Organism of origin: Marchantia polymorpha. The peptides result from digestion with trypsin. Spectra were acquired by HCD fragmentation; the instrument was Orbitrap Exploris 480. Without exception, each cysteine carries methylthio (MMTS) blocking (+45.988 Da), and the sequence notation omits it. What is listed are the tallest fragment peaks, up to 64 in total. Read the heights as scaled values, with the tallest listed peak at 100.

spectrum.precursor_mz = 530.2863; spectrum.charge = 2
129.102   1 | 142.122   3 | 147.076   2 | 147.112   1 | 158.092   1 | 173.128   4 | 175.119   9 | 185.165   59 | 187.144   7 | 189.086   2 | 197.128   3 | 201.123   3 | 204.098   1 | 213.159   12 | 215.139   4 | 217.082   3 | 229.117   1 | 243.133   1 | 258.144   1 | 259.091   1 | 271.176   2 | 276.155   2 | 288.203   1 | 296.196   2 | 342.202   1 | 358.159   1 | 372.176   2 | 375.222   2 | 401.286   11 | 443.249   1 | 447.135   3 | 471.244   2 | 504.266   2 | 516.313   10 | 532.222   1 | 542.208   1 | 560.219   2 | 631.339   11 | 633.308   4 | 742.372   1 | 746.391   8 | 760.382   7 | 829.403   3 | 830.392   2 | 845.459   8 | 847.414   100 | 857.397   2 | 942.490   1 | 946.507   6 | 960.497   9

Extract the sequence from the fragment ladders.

The precursor ion (m/z 530.2863, charge 2+) has a neutral mass of 1058.558 Da.

We read the y series from the C-terminus, starting from water plus a proton (19.018):
y1 175.119: +156.101 = R
y2 288.203: +113.084 = L/I
y3 401.286: +113.083 = L/I
y4 516.313: +115.027 = D
y5 631.339: +115.026 = D
y6 760.382: +129.043 = E
y7 847.414: +87.032 = S
y8 960.497: +113.083 = L/I
What remains between the final y ion and the whole peptide (MH+)? 99.07 = V

The peptide VISEDDLLR is the match, with a theoretical mass of 1058.561 Da. Telling L from I takes more than these masses.

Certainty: 0.99
Matched peaks: [(175.12, "y1"), (288.20, "y2"), (401.29, "y3"), (516.31, "y4"), (631.34, "y5"), (760.38, "y6"), (847.41, "y7"), (960.50, "y8"), (213.16, "b2"), (158.09, "y1-NH3"), (271.18, "y2-NH3"), (742.37, "y6-H2O"), (829.40, "y7-H2O"), (830.39, "y7-NH3"), (942.49, "y8-H2O"), (185.17, "a2"), (173.13, "IS-CO internal"), (189.09, "SE-CO internal"), (201.12, "IS internal"), (217.08, "SE internal"), (229.12, "DL internal"), (342.20, "DLL internal"), (447.14, "SEDD internal")]